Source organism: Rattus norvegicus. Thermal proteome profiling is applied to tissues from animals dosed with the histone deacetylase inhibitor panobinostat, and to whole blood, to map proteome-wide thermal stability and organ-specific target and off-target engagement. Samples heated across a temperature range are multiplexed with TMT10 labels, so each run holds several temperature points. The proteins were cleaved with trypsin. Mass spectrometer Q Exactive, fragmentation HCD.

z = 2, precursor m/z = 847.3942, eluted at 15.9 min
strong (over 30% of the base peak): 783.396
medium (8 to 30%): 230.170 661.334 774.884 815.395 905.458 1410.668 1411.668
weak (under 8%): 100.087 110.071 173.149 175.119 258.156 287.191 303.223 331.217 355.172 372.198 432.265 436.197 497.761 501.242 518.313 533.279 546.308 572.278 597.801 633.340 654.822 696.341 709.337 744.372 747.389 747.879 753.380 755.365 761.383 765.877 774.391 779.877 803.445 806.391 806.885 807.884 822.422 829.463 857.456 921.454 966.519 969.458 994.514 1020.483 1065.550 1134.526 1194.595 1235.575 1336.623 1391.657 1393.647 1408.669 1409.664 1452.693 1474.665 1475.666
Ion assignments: y1 +R (175.119) | y3 +NM(ox) (436.197) | b1 +(tmt)-T (331.217) | b2 +T (432.265) | b3 +N (546.308) | b4 +D (661.334) | b6 +M(ox)I (921.454) | y2-CH4SO (258.156) | y3-CH4SO (372.198) | y4-CH4SO (501.242) | y5-CH4SO (572.278) | y6-CH4SO (709.337) | y7-CH4SO (822.422) | y8-CH4SO (969.458) | b5-CH4SO (744.372) | b6-CH4SO (857.456) | b7-CH4SO (994.514) | b8-CH4SO (1065.550) | b9-CH4SO (1194.595) | a1 (303.223) | a3 (518.313) | a4 (633.340) | p-CH4SO++ (815.395) | imm(H) (110.071) | intact tag (230.170)
Peptide call: (tmt)-TTNDM(ox)IHAENM(ox)R 90%
Elemental formula: C64[13C]4H113N20[15N]O25S2
Calculated mass: 1692.7762 Da
Mass error: -1.4 ppm
Explained intensity: 35%
Bond coverage: 7 of 11
Source protein: Moesin (Msn, O35763)
Position in protein: 539-550
Species: Rattus norvegicus
Measured neutral mass: 1692.774 Da
Order taken from the database: M5-I6, H7-E9, N10-M11